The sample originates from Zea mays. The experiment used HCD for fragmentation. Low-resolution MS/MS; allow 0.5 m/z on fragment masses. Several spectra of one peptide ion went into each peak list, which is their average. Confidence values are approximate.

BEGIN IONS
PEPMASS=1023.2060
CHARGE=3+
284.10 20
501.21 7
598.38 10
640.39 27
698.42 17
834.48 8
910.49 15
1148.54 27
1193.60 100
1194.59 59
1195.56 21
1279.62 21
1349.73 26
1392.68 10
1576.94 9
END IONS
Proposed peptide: KGGAFTGEISAEMLVNLGVPWVILGHSER
Match confidence: strong, 90%
Chemical formula: C138H219N37O40S | Calculated mass: 3066.5961 Da | Order taken from the database: K1-E12, N16-L17, G18-V19, P20-W21, V22-I23, L24-R29
Assigned peaks: 698.42 y6, 910.49 y8 +VI, 1193.60 y10 +PW, 1349.73 y12 +GV, 1576.94 y14 +NL, 1148.54 b12, 1279.62 b13 +M, 640.39 b13^2+, 1392.68 b14 +L, 284.10 y5-18^2+, 501.21 b11-18^2+, 1194.59 y10 isotope